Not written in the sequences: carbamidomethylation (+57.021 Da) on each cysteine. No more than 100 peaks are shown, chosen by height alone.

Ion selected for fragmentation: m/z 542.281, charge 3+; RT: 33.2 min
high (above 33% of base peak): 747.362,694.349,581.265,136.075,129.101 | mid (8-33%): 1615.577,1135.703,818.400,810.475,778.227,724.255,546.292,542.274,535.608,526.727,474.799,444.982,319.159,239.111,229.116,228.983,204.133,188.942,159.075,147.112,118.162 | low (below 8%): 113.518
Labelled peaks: 147.112 [y1], 204.133 [y2], 319.159 [y3], 546.292 [y5], 747.362 [y7], 818.400 [y8], 239.111 [b2], 581.265 [b5], 694.349 [b6], 129.101 [y1-18], 159.075 [internal-AS], 229.116 [internal-VE]
Sequence: THNVELLASNNIDGK
Assignment confidence: 99%
Modifications: none
Bond coverage: 9 of 14
Source protein: Poly [ADP-ribose] polymerase (GSPATT00033484001, A0BYL4)
Taxon: Paramecium tetraurelia
Observed mass: 1623.821 Da

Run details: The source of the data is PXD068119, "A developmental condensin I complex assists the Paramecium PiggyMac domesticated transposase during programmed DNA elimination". This one is from Paramecium tetraurelia. Proximity-labelled proteins separated in gel; plugs destained, reduced (DTT), alkylated (IAA), trypsin digested, ZipTip desalted; nano-LC C18 98-min gradient on Q Exactive Plus, positive mode, Top20 HCD DDA. Proteins were digested with trypsin.